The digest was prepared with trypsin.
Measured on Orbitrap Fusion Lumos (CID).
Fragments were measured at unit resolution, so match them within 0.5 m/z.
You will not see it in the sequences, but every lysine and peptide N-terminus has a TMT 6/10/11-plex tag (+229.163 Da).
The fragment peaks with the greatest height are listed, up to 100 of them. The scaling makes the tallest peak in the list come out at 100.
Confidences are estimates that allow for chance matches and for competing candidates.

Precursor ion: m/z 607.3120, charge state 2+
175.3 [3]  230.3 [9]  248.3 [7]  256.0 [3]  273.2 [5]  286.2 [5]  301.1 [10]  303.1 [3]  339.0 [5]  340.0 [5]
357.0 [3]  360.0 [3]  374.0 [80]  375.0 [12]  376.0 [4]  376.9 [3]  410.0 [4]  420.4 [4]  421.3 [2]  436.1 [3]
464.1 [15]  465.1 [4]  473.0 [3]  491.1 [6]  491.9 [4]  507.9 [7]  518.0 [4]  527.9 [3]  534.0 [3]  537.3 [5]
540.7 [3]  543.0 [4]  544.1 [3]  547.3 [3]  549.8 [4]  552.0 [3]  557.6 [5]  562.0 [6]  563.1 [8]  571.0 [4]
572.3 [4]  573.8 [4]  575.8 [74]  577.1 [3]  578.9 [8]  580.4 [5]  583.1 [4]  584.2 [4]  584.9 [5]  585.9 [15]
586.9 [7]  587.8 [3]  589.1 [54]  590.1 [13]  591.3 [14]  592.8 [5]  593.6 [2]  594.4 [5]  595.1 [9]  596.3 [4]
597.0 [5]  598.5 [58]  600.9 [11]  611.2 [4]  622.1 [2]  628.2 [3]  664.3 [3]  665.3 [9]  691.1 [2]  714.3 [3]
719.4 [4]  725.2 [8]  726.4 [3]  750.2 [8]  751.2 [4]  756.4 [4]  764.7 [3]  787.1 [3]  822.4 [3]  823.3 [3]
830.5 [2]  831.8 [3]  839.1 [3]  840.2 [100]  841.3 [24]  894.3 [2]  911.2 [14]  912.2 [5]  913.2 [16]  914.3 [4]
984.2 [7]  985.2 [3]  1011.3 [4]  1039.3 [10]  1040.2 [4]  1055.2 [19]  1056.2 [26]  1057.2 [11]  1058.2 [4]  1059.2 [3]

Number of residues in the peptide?
Peptide length = 8 residues.

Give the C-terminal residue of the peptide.
The residue is arginine (R).

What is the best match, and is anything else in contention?
AYFNDAQR (almost certain, 99%)

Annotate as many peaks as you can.
301.1 → b1
303.1 → y2
357.0 → y3-17
374.0 → y3
375.0 → y3 isotope
436.1 → a2
464.1 → b2
465.1 → b2 isotope
583.1 → a3
598.5 → parent-18^2
611.2 → b3
725.2 → b4
726.4 → b4 isotope
750.2 → y6
751.2 → y6 isotope
840.2 → b5
841.3 → b5 isotope
894.3 → b6-17
911.2 → b6
912.2 → b6 isotope
913.2 → y7
914.3 → y7 isotope
1039.3 → b7
1040.2 → b7 isotope

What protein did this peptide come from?
Endoplasmic reticulum chaperone BiP (HSPA5, P11021), residues 174 to 181.

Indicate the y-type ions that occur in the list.
y2, y3, y6 and y7.

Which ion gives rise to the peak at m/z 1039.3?
What appears at m/z 1039.3 is b7, namely the first 7 residues (AYFNDAQ), charge 1+.

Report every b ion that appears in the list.
b1, b2, b3, b4, b5, b6 and b7.